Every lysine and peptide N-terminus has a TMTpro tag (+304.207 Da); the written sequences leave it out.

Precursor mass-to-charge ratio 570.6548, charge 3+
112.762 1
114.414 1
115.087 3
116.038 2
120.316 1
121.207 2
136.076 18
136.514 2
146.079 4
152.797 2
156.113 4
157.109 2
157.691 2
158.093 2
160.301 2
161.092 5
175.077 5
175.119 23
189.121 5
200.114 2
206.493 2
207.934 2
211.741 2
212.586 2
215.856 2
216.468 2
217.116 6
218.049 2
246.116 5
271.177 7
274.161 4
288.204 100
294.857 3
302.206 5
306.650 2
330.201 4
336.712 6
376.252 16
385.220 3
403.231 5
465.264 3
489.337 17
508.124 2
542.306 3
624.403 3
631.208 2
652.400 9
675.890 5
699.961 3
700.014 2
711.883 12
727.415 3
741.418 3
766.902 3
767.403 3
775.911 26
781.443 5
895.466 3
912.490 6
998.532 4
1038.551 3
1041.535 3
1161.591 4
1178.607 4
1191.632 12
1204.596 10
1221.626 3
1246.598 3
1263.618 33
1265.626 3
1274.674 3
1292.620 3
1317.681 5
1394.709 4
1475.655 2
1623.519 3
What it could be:
#1 ALYEQEIRDLR: 99%
Mods: only the fixed ones
Chemical formula: C69[13C]7H125N19[15N]2O23
Mass error: -0.4 ppm
Intensity explained: 54%
Cleavages seen: 8 of 10
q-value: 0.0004
Protein: Neurofilament light polypeptide (Nefl, P08551)
Species: Mus musculus
Order not fixed by the main ion series: Q5-E6, I7-R8
Peak identities:
288.204  y2
175.119  y1
136.076  imm Y
489.337  b2
376.252  b1
711.883  b9++
1204.596  y9-NH3
652.400  b3
271.177  y2-NH3
336.712  y5++
912.490  y7-NH3
403.231  y3
1317.681  y10-NH3
781.443  b4
465.264  y7++
1041.535  y8-NH3
1221.626  y9
542.306  y4-NH3
385.220  y3-H2O
624.403  a3
1038.551  b6
158.093  y1-NH3
157.109  y1-H2O

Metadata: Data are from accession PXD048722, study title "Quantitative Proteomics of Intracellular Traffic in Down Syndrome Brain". Taxonomy: Mus musculus. Proteins were proteolysed with trypsin. Data acquired on Orbitrap Fusion.